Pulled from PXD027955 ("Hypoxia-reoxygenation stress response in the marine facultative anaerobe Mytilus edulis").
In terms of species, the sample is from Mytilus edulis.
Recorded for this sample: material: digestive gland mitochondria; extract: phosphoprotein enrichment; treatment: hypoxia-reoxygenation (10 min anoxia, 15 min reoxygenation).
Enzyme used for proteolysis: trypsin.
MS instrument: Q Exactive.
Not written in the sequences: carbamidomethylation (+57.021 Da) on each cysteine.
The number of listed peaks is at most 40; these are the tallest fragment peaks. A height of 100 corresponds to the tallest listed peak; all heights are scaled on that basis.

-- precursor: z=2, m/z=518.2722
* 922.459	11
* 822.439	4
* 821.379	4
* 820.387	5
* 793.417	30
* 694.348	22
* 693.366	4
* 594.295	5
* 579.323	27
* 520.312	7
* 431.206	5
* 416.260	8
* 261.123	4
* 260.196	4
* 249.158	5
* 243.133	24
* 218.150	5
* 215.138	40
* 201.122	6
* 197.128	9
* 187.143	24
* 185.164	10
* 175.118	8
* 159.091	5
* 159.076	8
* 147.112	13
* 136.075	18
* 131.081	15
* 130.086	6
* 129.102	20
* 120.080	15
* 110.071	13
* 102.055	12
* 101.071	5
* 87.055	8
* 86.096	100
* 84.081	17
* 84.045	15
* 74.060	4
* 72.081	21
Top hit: LEVDYAIGR (confidence 0.90)
Mods: none | Calculated mass: 1034.5397 Da | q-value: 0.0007 | Protein: COPS7 (MEDL_60565, A0A8S3UTK1) | Organism: Mytilus edulis | Precursor neutral mass: 1034.530 Da
Matched peaks:
175.118: y1
416.260: y4
579.323: y5
694.348: y6
793.417: y7
922.459: y8
243.133: b2
215.138: a2
72.081: V immonium
84.045: E-H2O immonium
86.096: L/I immonium
102.055: E immonium
136.075: Y immonium